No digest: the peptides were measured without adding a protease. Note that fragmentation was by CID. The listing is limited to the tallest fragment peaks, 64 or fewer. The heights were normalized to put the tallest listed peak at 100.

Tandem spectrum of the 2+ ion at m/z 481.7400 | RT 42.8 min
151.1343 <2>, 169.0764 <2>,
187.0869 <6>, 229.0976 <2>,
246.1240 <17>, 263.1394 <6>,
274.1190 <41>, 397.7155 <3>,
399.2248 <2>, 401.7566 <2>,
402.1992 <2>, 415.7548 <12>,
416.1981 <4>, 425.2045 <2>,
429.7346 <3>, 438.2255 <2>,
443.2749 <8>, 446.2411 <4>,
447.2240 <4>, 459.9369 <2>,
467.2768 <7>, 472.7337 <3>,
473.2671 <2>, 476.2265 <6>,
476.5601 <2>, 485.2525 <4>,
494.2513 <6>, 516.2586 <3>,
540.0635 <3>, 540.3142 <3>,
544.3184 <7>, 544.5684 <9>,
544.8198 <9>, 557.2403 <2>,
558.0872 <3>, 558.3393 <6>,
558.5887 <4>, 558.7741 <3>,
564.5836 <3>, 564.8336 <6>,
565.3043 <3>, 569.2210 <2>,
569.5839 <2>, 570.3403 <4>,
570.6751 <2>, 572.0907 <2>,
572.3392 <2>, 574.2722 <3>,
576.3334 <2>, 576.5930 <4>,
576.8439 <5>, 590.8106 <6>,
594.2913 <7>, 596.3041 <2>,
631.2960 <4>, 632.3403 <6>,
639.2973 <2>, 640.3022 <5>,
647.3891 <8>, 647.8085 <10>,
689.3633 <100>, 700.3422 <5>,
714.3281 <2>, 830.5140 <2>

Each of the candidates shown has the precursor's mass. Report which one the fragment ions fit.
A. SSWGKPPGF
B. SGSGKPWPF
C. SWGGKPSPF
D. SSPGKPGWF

Which one? C, SWGGKPSPF. The counts of b and y ions that match are 1 for A, 3 for B, 8 for C and 1 for D.

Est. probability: 99%
Fragment annotation: 263.1394 (y2); 447.2240 (y4); 632.3403 (y6); 689.3633 (y7); 438.2255 (y8(2+)); 274.1190 (b2); 516.2586 (b5); 700.3422 (b7); 246.1240 (a2); 472.7337 (parent-H2O(2+))